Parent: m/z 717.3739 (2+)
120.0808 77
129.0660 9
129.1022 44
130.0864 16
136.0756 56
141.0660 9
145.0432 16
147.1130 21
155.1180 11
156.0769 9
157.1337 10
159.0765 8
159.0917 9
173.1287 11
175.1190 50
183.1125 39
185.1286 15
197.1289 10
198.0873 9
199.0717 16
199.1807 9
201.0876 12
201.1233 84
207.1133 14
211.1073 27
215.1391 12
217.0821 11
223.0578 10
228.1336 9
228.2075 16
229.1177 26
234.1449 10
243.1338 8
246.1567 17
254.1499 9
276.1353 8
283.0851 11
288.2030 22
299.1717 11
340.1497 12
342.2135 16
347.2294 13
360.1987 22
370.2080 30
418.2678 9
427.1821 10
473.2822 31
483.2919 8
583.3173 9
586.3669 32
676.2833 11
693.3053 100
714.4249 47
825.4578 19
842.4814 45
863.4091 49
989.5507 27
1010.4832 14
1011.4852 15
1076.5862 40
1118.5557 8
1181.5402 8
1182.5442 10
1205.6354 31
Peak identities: F immonium (120.0808), y1 (175.1190), internal ES-H2O (199.0717), a2 (201.1233), b2-H2O (211.1073), internal ES (217.0821), internal LN (228.1336), b2 (229.1177), y2 (246.1567), internal FQ (276.1353), internal LNA (299.1717), b3-H2O (340.1497), y3 (360.1987), internal QQL (370.2080), b4-H2O (427.1821), y4 (473.2822), internal QQLL (483.2919), y5 (586.3669), y6 (714.4249), y7-NH3 (825.4578), y7 (842.4814), y8 (989.5507), y9 (1076.5862), y10 (1205.6354)
Likeliest peptide: EVESFQQLLNAR (99%)
Chemical formula: C62H100N18O21
Precursor error: +1.5 ppm
Matched intensity: 50%
Bonds covered: 10 of 11
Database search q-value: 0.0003
From protein: Vacuolar protein sorting-associated protein 52 homolog (VPS52, Q8N1B4)
Protein's organism: Homo sapiens
Precursor neutral mass: 1432.733 Da
Order not shown by the fragments: E1-V2

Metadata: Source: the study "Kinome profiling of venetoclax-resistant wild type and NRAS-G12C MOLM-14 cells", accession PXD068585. The sample was prepared from Homo sapiens. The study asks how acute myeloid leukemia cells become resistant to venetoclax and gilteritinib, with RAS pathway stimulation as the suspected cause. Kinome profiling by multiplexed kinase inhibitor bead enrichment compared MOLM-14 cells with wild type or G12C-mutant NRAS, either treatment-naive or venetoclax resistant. Conditions of this sample: strain: MOLM-14; material: cells; genotype: NRAS G12C; extract: multiplexed kinase inhibitor bead enrichment. Peptides were produced with trypsin as the protease. Instrument: Q Exactive HF (fragmentation by HCD).